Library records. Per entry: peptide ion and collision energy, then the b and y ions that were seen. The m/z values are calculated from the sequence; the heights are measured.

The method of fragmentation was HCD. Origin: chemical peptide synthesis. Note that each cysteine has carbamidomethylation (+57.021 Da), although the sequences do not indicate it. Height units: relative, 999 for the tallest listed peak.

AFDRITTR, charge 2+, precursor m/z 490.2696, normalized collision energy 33
175.119: 999 <y1>
323.703: 899 <y5++>
377.214: 260 <y3>
805.420: 220 <b7>
219.113: 190 <b2>
704.373: 160 <b6>
334.140: 110 <b3>
276.167: 90 <y2>
603.325: 90 <b5>
454.751: 60 <y7++>

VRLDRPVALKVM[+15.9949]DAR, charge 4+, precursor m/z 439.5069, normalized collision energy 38
246.156: 999 <y2>
574.867: 410 <b10++>
454.277: 300 <b8++>
510.819: 210 <b9++>
361.183: 170 <y3>
175.119: 150 <y1>
320.698: 130 <b5++>
484.288: 130 <b4>
508.218: 110 <y4>
418.759: 80 <b7++>
416.603: 60 <b11+++>
256.177: 50 <b2>
607.287: 50 <y5>
368.195: 40 <y6++>
424.737: 20 <y7++>
304.147: 10 <y5++>
460.255: 10 <y8++>
735.382: 10 <y6>
907.547: 10 <b8>

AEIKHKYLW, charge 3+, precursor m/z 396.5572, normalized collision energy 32
205.097: 999 <y1>
201.087: 689 <b2>
746.398: 500 <y5>
318.181: 290 <y2>
609.340: 270 <y4>
437.750: 240 <y6++>
435.745: 190 <b7++>
494.292: 170 <y7++>
874.493: 160 <y6>
354.214: 130 <b6++>
373.703: 130 <y5++>
492.287: 120 <b8++>
707.420: 100 <b6>
558.814: 60 <y8++>
870.483: 60 <b7>
579.325: 40 <b5>

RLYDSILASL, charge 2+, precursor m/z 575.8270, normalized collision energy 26
932.520: 999 <b8>
861.483: 909 <b7>
748.399: 859 <b6>
219.134: 779 <y2>
431.245: 410 <b7++>
132.102: 240 <y1>
1019.552: 210 <b9>
466.764: 190 <b8++>
510.280: 120 <b9++>
290.171: 110 <y3>
374.703: 90 <b6++>
635.315: 90 <b5>
548.283: 60 <b4>
403.255: 40 <y4>

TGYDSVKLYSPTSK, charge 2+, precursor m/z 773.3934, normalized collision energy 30
923.520: 999 <y8>
432.245: 743 <y4>
795.425: 709 <y7>
682.341: 569 <y6>
234.145: 511 <y2>
519.277: 500 <y5>
437.167: 430 <b4>
612.827: 349 <y11++>
864.446: 337 <b8>
147.113: 325 <y1>
1224.647: 314 <y11>
1027.510: 290 <b9>
722.870: 279 <y13++>
694.359: 267 <y12++>
1022.588: 267 <y9>
1114.542: 256 <b10>
751.362: 244 <b7>
1109.620: 244 <y10>
524.199: 197 <b5>
555.314: 186 <y10++>
623.267: 174 <b6>
322.140: 93 <b3>
159.076: 81 <b2>
335.193: 81 <y3>
1312.642: 81 <b12>
1399.674: 58 <b13>

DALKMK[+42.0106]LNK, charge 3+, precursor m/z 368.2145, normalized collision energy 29
675.386: 999 <y5>
402.244: 899 <y6++>
147.113: 460 <y1>
458.786: 460 <y7++>
803.481: 320 <y6>
261.156: 280 <y2>
374.240: 270 <y3>
544.345: 240 <y4>
187.071: 230 <b2>
494.305: 130 <y8++>

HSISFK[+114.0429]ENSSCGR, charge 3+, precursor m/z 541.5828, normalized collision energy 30
680.278: 999 <y6>
566.235: 879 <y5>
809.321: 699 <y7>
479.203: 639 <y4>
225.098: 390 <b2>
572.283: 370 <b5>
392.171: 220 <y3>
338.182: 210 <b3>
425.214: 190 <b4>
407.714: 130 <b6++>
232.140: 120 <y2>
472.235: 120 <b7++>
526.233: 110 <y8++>
529.257: 90 <b8++>
643.283: 90 <y10++>
814.421: 80 <b6>
175.119: 70 <y1>
943.463: 70 <b7>
599.767: 60 <y9++>
699.825: 60 <y11++>
743.341: 60 <y12++>
1051.458: 50 <y8>
283.621: 30 <y5++>
572.773: 30 <b9++>

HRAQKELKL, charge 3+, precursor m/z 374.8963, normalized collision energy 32
375.704: 999 <b6++>
750.401: 772 <b6>
132.102: 613 <y1>
311.183: 590 <b5++>
432.246: 545 <b7++>
621.358: 431 <b5>
493.263: 397 <b4>
294.167: 272 <b2>
260.197: 250 <y2>
863.485: 182 <b7>
147.587: 170 <b2++>
365.204: 125 <b3>
496.293: 125 <b8++>
247.135: 114 <b4++>
183.106: 34 <b3++>

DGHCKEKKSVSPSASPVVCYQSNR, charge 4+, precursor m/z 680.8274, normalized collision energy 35
827.346: 999 <y6>
667.316: 739 <y5>
799.883: 649 <b15++>
926.415: 629 <y7>
175.119: 549 <y1>
504.252: 440 <y4>
897.944: 420 <b17++>
376.194: 360 <y3>
756.367: 200 <b14++>
310.115: 180 <b3>
533.591: 160 <b15+++>
561.772: 160 <y9++>
565.942: 140 <b16+++>
677.333: 130 <b12++>
848.410: 130 <b16++>
414.177: 100 <y6++>
720.849: 100 <b13++>
470.145: 90 <b4>
504.581: 90 <b14+++>
782.372: 90 <b21+++>
463.711: 80 <y7++>
628.806: 80 <b11++>
947.478: 80 <b18++>
1025.483: 80 <y8>
289.162: 70 <y2>
1122.536: 70 <y9>
598.240: 60 <b5>
631.988: 60 <b18+++>
1027.493: 60 <b19++>
334.162: 40 <y5++>
640.806: 40 <y11++>

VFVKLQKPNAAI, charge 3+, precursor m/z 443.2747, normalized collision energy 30
247.144: 999 <b2>
614.874: 989 <y11++>
132.102: 929 <y1>
491.806: 869 <y9++>
541.340: 679 <y10++>
854.509: 609 <y8>
485.272: 500 <y5>
741.425: 300 <y7>
613.367: 290 <y6>
982.604: 280 <y9>
203.139: 240 <y2>
346.213: 110 <b3>
715.450: 100 <b6>
527.824: 60 <b9++>
587.392: 60 <b5>
563.343: 50 <b10++>
843.545: 50 <b7>
358.229: 40 <b6++>
598.861: 40 <b11++>

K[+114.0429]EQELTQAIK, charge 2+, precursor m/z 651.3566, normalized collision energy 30
147.113: 999 <y1>
930.525: 749 <y8>
260.197: 519 <y2>
560.340: 509 <y5>
331.234: 500 <y3>
372.188: 470 <b2>
1042.516: 450 <b8>
459.293: 360 <y4>
802.467: 360 <y7>
1059.568: 340 <y9>
742.373: 310 <b5>
673.424: 280 <y6>
521.762: 240 <b8++>
1155.600: 240 <b9>
500.246: 180 <b3>

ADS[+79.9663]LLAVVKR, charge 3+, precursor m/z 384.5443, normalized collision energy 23
572.388: 999 <y5>
540.794: 909 <y9++>
483.281: 859 <y8++>
343.240: 829 <y6++>
402.282: 759 <y3>
187.071: 699 <b2>
501.351: 549 <y4>
685.472: 430 <y6>
399.782: 410 <y7++>
286.698: 360 <y5++>
303.214: 280 <y2>
175.119: 200 <y1>
251.179: 170 <y4++>
201.645: 90 <y3++>
580.238: 90 <b5>
354.070: 80 <b3>